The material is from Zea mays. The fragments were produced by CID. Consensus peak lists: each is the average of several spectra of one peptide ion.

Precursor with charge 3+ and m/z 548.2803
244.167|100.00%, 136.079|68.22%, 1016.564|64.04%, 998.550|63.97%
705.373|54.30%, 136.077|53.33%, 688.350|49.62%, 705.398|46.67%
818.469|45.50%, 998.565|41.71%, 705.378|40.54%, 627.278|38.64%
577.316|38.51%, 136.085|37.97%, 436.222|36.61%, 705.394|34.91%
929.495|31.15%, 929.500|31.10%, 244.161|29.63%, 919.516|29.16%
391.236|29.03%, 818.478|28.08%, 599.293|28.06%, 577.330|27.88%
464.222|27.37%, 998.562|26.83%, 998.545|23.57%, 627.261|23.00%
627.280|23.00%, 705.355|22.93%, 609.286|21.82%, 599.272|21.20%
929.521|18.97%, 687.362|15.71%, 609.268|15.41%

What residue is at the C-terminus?
K (lysine).

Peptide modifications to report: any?
No reportable modification.

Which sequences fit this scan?
#1 YGVSGYPTIQWFPK (prob. 99%)

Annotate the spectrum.
ion	m/z
Imm-Y	136.08
y2	244.17
y3	391.24
a5	436.22
b5	464.22
y4	577.32
a6	599.29
b6-H2O	609.27
b6	627.28
y5-NH3	688.35
y5	705.37
y6	818.47
y7	919.52
y8-H2O	998.55
y8	1016.56

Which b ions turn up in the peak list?
b5 and b6.